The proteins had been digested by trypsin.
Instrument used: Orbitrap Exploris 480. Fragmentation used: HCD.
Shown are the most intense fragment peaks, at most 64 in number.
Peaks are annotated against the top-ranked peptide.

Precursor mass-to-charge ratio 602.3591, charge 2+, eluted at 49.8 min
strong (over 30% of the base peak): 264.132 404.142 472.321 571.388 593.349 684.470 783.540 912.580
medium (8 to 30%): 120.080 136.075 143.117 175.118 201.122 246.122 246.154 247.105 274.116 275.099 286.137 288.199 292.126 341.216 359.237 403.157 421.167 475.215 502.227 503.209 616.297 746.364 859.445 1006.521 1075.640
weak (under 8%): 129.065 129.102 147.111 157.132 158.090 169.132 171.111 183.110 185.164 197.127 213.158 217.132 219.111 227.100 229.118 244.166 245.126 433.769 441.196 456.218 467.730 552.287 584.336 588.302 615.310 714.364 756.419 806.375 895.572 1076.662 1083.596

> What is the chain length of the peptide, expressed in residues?
A total of 10 residues.

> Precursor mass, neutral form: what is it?
In daltons, 1202.704, from (m/z − 1.00728) × 2.

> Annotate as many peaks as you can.
immonium Y	136.075
y1-NH3	158.090
y1	175.118
int(VL-CO)	185.164
int(EV-CO)	201.122
int(VL)	213.158
int(EV)	229.118
y2	246.154
a2	264.132
b2-H2O	274.116
b2-NH3	275.099
b2	292.126
y3	359.237
b3-H2O	403.157
b3-NH3	404.142
b3	421.167
y4	472.321
b4-H2O	502.227
b4-NH3	503.209
y5	571.388
p-H2O²⁺	593.349
b5-H2O	615.310
b5-NH3	616.297
y6	684.470
y7	783.540
y8	912.580
y9	1075.640

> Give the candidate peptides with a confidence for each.
QYEVLVLLAR
How sure: high, 99%
Probable second peptide in the scan: GLDIPEVDLVIQSSPPK (3+, m/z 603.00): y1 147.111, b2 171.111, y2 244.166, b3 286.137, y3 341.216, y7 756.419, y10 1083.596